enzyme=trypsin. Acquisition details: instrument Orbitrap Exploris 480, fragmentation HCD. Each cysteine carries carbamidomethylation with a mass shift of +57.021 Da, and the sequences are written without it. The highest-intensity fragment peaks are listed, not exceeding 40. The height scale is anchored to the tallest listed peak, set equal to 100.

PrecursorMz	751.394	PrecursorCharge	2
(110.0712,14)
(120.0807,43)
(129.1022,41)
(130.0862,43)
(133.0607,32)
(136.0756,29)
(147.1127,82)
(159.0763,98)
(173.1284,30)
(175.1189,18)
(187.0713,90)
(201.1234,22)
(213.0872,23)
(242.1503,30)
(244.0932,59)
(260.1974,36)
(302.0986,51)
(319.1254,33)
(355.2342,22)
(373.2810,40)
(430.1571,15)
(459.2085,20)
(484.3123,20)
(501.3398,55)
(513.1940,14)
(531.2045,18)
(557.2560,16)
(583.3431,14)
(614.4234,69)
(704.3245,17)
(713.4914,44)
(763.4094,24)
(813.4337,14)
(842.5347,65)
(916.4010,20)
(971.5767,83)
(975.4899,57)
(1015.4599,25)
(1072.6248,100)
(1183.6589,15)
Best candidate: DADQTEEVIQLIK
Probability: 99%
PTMs: none
Elemental formula: C64H108N16O25
Share of listed intensity explained: 72%
Cleavages seen: 11 of 12
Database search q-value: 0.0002
Neutral mass: 1500.773 Da
Termini: one end was not made by the enzyme
Order taken from the database: D1-A2
What each peak is:
- 1072.6248: y9+
- 159.0763: a2+
- 187.0713: b2+
- 971.5767: y8+
- 147.1127: y1+
- 614.4234: y5+
- 842.5347: y7+
- 244.0932: int. DQ
- 501.3398: y4+
- 302.0986: b3+
- 713.4914: y6+
- 130.0862: y1-NH3+
- 129.1022: y1-H2O+
- 373.2810: y3+
- 260.1974: y2+
- 242.1503: int. IQ
- 355.2342: int. IQL
- 459.2085: int. TEEV
- 484.3123: y4-NH3+
- 531.2045: b5+
- 1183.6589: y10-NH3+
- 430.1571: b4+
- 513.1940: b5-H2O+